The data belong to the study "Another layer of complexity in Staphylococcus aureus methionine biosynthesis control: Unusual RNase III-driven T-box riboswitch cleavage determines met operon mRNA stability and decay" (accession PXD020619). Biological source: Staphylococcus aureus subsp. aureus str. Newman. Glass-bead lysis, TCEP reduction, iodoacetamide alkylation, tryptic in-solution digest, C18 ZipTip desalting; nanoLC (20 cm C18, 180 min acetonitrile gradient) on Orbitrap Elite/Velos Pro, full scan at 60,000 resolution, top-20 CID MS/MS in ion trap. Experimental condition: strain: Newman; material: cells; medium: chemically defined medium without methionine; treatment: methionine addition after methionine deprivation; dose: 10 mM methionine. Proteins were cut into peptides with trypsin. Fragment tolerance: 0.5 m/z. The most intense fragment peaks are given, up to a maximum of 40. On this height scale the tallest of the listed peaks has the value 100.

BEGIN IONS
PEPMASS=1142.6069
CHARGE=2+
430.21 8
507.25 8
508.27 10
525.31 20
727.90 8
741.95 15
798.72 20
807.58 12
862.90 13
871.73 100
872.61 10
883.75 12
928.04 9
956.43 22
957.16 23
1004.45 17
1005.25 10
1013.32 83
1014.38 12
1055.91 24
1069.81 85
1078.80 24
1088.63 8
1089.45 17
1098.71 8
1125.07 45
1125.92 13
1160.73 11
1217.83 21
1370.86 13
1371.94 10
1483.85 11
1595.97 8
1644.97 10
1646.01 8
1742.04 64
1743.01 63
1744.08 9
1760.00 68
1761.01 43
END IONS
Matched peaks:
- 430.21: b4
- 507.25: y4-H2O
- 508.27: y4-NH3
- 525.31: y4 or b5-H2O
- 871.73: y16++
- 928.04: y17++
- 1013.32: y19++ or b19++
- 1069.81: b20++
- 1160.73: y10
- 1370.86: y12
- 1371.94: y12 isotope
- 1644.97: y15 or b16
- 1742.04: y16
- 1743.01: y16 isotope
- 1760.00: b17
- 1761.01: b17 isotope
Candidates:
* C[Carbamidomethyl]VIGLPGGC[Carbamidomethyl]PLGPRPIDQHIK, fairly high
Modifications: carbamidomethylation on C1 and carbamidomethylation on C9; Elemental formula: C100H166N30O27S2; Error: +0.5 ppm; Bond coverage: 6 of 20; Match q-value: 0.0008; Observed mass: 2283.199 Da; Residues whose order the peaks leave open: C1-G4, P6-C9, P10-L11, G12-D17, Q18-I20